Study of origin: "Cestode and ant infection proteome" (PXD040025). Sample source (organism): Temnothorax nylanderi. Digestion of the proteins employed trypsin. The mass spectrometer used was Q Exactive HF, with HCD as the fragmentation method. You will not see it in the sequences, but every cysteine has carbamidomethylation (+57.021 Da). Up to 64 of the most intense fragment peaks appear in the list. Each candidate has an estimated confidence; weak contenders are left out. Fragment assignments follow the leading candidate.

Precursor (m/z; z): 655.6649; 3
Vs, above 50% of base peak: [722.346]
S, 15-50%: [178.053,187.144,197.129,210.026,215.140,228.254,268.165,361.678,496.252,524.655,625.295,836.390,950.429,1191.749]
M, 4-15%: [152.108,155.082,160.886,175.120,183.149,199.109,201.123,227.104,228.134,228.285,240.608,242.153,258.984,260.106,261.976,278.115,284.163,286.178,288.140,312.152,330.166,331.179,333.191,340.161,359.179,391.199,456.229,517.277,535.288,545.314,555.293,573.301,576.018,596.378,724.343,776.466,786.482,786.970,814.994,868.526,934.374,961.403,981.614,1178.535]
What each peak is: 175.12 y1 +R, 333.19 y3 +SA, 496.25 y4 +Y, 625.30 y5 +E, 722.35 y6 +P, 361.68 y6^2+, 836.39 y7 +N, 950.43 y8 +N, 1178.54 y10 +DI, 215.14 b2 +LT, 286.18 b3 +A, 573.30 b6 +MGV, 197.13 b2-H2O, 268.17 b3-H2O, 456.23 b5-H2O, 555.29 b6-H2O, 187.14 a2, 545.31 a6, 199.11 int(PE-CO), 227.10 int(PE), 228.13 int(IN), 260.11 int(AMG), 288.14 int(MGV), 330.17 int(LTD)
Call: LTAMGVLTDINNPEYSAR
Reliability: firm, 99%
Modifications: none | Monoisotopic mass: 1963.9673 Da | Cleavages seen: 11 of 17 | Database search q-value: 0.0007
Likely co-fragmented peptide: KLPGPPSVPILGHSLITLK [z=3] - 776.47 b8, 868.53 y8, 981.61 y9, 1191.75 y11